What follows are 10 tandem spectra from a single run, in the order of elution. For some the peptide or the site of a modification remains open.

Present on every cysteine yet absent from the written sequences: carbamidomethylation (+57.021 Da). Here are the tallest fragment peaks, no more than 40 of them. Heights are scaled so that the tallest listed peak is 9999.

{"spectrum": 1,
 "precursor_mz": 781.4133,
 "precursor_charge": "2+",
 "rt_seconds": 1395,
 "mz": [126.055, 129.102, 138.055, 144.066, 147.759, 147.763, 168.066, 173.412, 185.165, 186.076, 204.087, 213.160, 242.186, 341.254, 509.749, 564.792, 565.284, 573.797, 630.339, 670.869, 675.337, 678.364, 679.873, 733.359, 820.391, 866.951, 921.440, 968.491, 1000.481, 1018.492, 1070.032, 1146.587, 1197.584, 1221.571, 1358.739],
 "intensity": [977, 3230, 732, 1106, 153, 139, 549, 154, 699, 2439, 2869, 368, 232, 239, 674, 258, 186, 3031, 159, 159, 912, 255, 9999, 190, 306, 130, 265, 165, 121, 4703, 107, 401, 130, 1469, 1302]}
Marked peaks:
* 733.359 = y7+
* 820.391 = y8+ +S
* 921.440 = y9+ +T
* 1018.492 = y10+ +P
* 509.749 = y10++
* 1146.587 = y11+ +K
* 573.797 = y11++
* 630.339 = y12++ +I
* 213.160 = b2+ +VI
* 341.254 = b3+ +K
* 1000.481 = y10-H2O+
* 564.792 = y11-H2O++
* 565.284 = y11-NH3++
* 185.165 = a2+
* 138.055 = oxonium HexNAc fragment
* 144.066 = oxonium HexNAc fragment
* 168.066 = oxonium HexNAc-2H2O
* 186.076 = oxonium HexNAc-H2O
* 204.087 = oxonium HexNAc
* 679.873 = Y0++
* 1358.739 = Y0+
* 242.186 = int IK
Proposed sequence: VIKPTSSNTAQGR + O-linked sugar of composition HexNAc1 (+203.079 Da) (site open) [highly likely]

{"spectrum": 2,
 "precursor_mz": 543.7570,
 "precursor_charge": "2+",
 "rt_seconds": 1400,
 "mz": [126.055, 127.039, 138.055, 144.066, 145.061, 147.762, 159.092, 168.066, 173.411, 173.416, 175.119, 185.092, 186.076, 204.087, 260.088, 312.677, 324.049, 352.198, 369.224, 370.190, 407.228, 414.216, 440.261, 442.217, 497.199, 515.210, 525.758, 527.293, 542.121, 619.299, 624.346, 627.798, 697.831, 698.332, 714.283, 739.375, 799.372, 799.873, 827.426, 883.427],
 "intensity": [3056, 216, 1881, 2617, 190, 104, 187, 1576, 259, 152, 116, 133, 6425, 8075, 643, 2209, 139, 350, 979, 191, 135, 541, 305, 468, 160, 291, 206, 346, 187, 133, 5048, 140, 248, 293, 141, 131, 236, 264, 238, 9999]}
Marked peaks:
* 175.119 = y1+ +R
* 369.224 = y3+ +PP
* 440.261 = y4+ +A
* 527.293 = y5+ +S
* 624.346 = y6+ +P
* 312.677 = y6++
* 739.375 = y7+ +D
* 370.190 = y7++
* 145.061 = b2+ +SG
* 260.088 = b3+ +D
* 515.210 = b6+ +PSA
* 352.198 = y3-NH3+
* 497.199 = b6-H2O+
* 138.055 = oxonium HexNAc fragment
* 144.066 = oxonium HexNAc fragment
* 168.066 = oxonium HexNAc-2H2O
* 186.076 = oxonium HexNAc-H2O
* 204.087 = oxonium HexNAc
* 442.217 = Y0++
* 883.427 = Y0+
* 185.092 = int PS
Proposed sequence: SGDPSAPPR plus O-linked sugar of composition HexNAc1 (+203.079 Da), site not determined [highly likely]

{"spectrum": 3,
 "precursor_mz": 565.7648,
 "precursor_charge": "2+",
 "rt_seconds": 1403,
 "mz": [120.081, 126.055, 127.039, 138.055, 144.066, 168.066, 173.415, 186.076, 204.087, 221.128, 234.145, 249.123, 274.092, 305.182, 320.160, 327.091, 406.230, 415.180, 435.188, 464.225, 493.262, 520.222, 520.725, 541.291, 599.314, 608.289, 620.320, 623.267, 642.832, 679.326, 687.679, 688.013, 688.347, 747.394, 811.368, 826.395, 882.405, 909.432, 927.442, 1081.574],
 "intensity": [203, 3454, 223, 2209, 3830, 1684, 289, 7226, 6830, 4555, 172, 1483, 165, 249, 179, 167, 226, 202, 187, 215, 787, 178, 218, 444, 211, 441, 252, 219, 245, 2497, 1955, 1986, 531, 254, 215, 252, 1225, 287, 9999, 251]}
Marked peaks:
* 234.145 = y2+ +SK
* 305.182 = y3+ +A
* 406.230 = y4+ +T
* 493.262 = y5+ +S
* 608.289 = y6+ +D
* 679.326 = y7+ +A
* 826.395 = y8+ +F
* 249.123 = b2+ +TF
* 320.160 = b3+ +A
* 435.188 = b4+ +D
* 623.267 = b6+ +ST
* 221.128 = a2+
* 138.055 = oxonium HexNAc fragment
* 144.066 = oxonium HexNAc fragment
* 168.066 = oxonium HexNAc-2H2O
* 186.076 = oxonium HexNAc-H2O
* 204.087 = oxonium HexNAc
* 464.225 = Y0++
* 927.442 = Y0+
* 120.081 = imm. F
Proposed sequence: TFADSTASK plus O-linked sugar of composition HexNAc1 (+203.079 Da), site not determined [highly likely]

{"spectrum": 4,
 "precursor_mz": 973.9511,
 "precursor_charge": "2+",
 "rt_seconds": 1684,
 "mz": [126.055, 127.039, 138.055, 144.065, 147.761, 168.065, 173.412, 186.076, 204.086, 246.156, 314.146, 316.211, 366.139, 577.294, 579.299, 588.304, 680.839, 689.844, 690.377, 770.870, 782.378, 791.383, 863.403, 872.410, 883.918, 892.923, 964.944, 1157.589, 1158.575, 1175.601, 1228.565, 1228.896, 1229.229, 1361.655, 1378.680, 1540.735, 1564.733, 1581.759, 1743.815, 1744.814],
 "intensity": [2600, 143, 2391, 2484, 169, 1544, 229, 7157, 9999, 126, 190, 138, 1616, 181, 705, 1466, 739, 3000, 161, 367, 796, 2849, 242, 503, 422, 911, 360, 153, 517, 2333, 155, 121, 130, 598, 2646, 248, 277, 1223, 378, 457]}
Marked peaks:
* 246.156 = y2+ +AR
* 577.294 = y5+ +TTE
* 690.377 = y6+ +L
* 314.146 = b3+ +QGQ
* 138.055 = oxonium HexNAc fragment
* 144.065 = oxonium HexNAc fragment
* 168.065 = oxonium HexNAc-2H2O
* 186.076 = oxonium HexNAc-H2O
* 204.086 = oxonium HexNAc
* 366.139 = oxonium HexHexNAc
* 588.304 = Y0++
* 689.844 = Y1++
* 1175.601 = Y0+
* 1378.680 = Y1+
Proposed sequence: QGQTALTTEAR with O-linked sugar of composition HexNAc3Hex1 (+771.291 Da); the site is not settled [highly likely]

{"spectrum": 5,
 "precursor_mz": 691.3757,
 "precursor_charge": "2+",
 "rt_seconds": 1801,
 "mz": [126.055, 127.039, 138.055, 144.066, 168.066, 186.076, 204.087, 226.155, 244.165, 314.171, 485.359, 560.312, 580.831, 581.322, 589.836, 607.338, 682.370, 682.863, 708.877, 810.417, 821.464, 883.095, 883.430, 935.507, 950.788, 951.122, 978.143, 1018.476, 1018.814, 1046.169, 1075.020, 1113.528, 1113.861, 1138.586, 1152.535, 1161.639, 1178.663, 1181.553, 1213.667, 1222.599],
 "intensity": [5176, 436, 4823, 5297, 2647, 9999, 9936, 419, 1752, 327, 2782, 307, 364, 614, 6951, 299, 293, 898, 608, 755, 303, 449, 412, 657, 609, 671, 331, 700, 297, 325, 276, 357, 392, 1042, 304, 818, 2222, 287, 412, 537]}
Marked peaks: nothing assigned
Proposed sequence: unidentified

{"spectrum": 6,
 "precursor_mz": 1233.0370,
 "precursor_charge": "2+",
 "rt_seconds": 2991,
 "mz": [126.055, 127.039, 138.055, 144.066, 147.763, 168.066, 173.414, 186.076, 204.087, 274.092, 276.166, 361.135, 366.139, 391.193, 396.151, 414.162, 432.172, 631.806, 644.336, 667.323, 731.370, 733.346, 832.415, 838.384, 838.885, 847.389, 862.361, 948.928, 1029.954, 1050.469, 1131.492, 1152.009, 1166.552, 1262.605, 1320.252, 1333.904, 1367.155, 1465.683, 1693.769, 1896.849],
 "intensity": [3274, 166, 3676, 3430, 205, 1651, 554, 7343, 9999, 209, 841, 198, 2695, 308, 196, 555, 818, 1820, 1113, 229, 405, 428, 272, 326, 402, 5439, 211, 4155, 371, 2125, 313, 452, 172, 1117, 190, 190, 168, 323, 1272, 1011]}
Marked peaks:
* 276.166 = y2+ +TR
* 391.193 = y3+ +D
* 644.336 = y6+ +PGV
* 731.370 = y7+ +S
* 832.415 = y8+ +T
* 1262.605 = y12+
* 631.806 = y12++
* 667.323 = y13++ +A
* 361.135 = b4+
* 432.172 = b5+ +A
* 862.361 = b9+
* 414.162 = b5-H2O+
* 138.055 = oxonium HexNAc fragment
* 144.066 = oxonium HexNAc fragment
* 168.066 = oxonium HexNAc-2H2O
* 186.076 = oxonium HexNAc-H2O
* 204.087 = oxonium HexNAc
* 366.139 = oxonium HexHexNAc
* 847.389 = Y0++
* 948.928 = Y1++
* 1693.769 = Y0+
* 1896.849 = Y1+
Proposed sequence: GSDTAPSM[+15.9949]VTSPGVDTR + O-linked sugar of composition HexNAc3Hex1 (+771.291 Da) (site open) [highly likely]

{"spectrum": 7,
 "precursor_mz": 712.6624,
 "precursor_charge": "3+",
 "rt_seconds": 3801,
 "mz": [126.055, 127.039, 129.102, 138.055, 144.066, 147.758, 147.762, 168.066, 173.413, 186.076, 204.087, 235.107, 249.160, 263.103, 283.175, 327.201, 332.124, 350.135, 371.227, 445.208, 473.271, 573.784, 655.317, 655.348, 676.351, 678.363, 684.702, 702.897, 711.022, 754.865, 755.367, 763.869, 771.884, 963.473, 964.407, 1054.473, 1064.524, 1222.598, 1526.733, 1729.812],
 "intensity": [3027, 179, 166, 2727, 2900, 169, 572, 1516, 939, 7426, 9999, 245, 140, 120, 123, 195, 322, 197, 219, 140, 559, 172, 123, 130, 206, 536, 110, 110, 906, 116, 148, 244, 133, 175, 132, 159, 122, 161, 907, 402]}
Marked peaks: nothing assigned
Proposed sequence: none found

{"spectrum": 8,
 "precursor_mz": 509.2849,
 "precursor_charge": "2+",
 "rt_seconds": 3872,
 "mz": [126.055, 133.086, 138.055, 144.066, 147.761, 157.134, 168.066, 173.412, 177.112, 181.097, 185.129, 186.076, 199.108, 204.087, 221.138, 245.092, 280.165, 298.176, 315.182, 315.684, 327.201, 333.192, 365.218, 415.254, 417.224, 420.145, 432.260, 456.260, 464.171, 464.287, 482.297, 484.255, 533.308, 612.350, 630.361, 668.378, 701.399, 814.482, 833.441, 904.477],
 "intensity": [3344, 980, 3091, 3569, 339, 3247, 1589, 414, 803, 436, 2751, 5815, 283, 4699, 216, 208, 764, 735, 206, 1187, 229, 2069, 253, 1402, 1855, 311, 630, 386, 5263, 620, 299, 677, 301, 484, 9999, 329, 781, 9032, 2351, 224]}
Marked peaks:
* 333.192 = y2+ +WK
* 432.260 = y3+ +V
* 533.308 = y4+ +T
* 630.361 = y5+ +P
* 315.684 = y5++
* 701.399 = y6+ +A
* 185.129 = b2+ +IA
* 482.297 = b5+ +PTV
* 668.378 = b6+ +W
* 315.182 = y2-H2O+
* 612.350 = y5-H2O+
* 365.218 = b4-H2O+
* 464.287 = b5-H2O+
* 157.134 = a2+
* 138.055 = oxonium HexNAc fragment
* 144.066 = oxonium HexNAc fragment
* 168.066 = oxonium HexNAc-2H2O
* 186.076 = oxonium HexNAc-H2O
* 204.087 = oxonium HexNAc
* 814.482 = Y0+
* 181.097 = int PT-H2O
* 199.108 = int PT
* 280.165 = int PTV-H2O
* 298.176 = int PTV
* 484.255 = int PTVW
Proposed sequence: IAPT[+203.0794]VWK [highly likely]
Modifications: O-linked sugar of composition HexNAc1 on T4 | Formula: C48H76N10O14 | Monoisotopic mass: 1016.5542 Da | Intensity explained: 75% | Source protein: Sulfhydryl oxidase 1 (QSOX1, O00391)

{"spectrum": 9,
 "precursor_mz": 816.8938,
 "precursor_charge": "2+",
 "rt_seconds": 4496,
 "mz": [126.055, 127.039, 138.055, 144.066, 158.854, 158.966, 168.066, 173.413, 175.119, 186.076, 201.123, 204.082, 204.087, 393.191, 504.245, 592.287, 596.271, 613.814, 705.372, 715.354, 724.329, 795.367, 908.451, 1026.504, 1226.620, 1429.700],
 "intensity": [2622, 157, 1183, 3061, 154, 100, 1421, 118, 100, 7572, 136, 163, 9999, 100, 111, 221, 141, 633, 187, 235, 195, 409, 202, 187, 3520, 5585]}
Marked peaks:
* 175.119 = y1+ +R
* 393.191 = y3+ +SM
* 592.287 = y5+ +AQ
* 705.372 = y6+ +L
* 1026.504 = y9+ +SSF
* 201.123 = b2+ +IS
* 504.245 = b5-H2O+
* 138.055 = oxonium HexNAc fragment
* 144.066 = oxonium HexNAc fragment
* 168.066 = oxonium HexNAc-2H2O
* 186.076 = oxonium HexNAc-H2O
* 204.087 = oxonium HexNAc
* 613.814 = Y0++
* 715.354 = Y1++
* 1226.620 = Y0+
* 1429.700 = Y1+
Proposed sequence: ISSSFLAQSMR plus O-linked sugar of composition HexNAc2 (+406.159 Da), site not determined [highly likely]

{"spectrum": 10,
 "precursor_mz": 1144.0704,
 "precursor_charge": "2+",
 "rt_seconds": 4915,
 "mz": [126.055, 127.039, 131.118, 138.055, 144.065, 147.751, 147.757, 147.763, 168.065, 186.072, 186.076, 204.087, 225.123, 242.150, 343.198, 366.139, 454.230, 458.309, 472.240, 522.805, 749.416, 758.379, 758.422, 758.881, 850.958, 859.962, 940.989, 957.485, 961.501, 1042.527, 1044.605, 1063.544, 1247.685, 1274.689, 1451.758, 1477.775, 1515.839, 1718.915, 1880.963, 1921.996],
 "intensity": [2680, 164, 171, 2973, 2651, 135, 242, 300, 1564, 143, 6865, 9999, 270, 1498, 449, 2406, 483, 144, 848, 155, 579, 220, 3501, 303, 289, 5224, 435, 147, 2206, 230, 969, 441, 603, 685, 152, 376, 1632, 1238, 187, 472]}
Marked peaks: nothing assigned
Proposed sequence: unassigned

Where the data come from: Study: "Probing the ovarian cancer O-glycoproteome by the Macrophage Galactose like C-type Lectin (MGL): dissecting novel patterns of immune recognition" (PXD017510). Biological source: Homo sapiens. The study probes the ovarian cancer O-glycoproteome for Tn-carrying glycopeptides that bind the dendritic cell lectin MGL, using lectin weak affinity chromatography with MGL or VVA on glycoengineered ovarian cancer cells (COSMC knockout SimpleCells) and tumor tissues. These runs are VVA-enriched glycopeptides from total cell lysate or secretome of two ovarian cancer cell lines. Cell lysate or neuraminidase-treated conditioned medium digested with trypsin, C18 cleanup, neuraminidase, VVA lectin weak affinity chromatography enrichment of Tn glycopeptides, StageTip desalting; nanoLC Orbitrap Fusion with top-5 HCD and ETD fragmentation. The sample: strain: OVCAR-3; material: total cell lysate; genotype: COSMC knockout (SimpleCell); medium: RPMI 1640 with 10% fetal calf serum; health: ovarian cancer; extract: VVA lectin weak affinity chromatography Tn-glycopeptide enrichment. Enzyme: trypsin. Data were collected with HCD fragmentation on Orbitrap Fusion.